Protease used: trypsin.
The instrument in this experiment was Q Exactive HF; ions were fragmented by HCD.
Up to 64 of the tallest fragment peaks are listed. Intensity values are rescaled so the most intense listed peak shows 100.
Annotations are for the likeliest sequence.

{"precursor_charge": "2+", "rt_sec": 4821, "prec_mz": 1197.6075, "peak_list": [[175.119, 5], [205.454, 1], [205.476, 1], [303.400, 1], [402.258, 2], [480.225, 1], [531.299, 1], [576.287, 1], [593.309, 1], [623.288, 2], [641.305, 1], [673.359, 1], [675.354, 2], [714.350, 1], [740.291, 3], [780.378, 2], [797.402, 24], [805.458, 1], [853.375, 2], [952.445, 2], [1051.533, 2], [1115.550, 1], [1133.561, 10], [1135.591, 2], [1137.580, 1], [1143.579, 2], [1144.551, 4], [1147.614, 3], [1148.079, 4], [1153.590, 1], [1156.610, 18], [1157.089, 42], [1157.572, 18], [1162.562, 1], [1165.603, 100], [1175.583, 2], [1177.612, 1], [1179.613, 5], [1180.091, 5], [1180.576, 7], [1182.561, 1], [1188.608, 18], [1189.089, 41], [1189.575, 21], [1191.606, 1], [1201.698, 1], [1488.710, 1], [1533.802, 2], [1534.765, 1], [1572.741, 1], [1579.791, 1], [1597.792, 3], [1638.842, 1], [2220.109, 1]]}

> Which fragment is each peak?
[(1165.60, "parent-CH4SO^2"), (1189.09, "parent-NH3^2"), (797.40, "y6"), (1133.56, "y20^2"), (175.12, "y1"), (1597.79, "b15"), (1147.61, "b11-H2O"), (675.35, "b6-NH3"), (1533.80, "b15-CH4SO"), (1051.53, "y19-NH3^2"), (780.38, "y6-NH3"), (402.26, "y3"), (531.30, "y4"), (1579.79, "b15-H2O"), (576.29, "b5-NH3"), (593.31, "b5"), (805.46, "b7"), (480.23, "b4")]

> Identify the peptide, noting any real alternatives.
QFGFIVLTTSAGIM(+15.99)DHEEARR 0.99

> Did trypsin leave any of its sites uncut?
Yes, 1: after R20.

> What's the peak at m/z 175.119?
m/z 175.119 is identified as y1, representing the last residue (R), charge 1+.

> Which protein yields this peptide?
Small ribosomal subunit protein uS8 (RPS15A, P62244), residues 98 to 118.

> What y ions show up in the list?
y1, y3, y4, y6 and y20.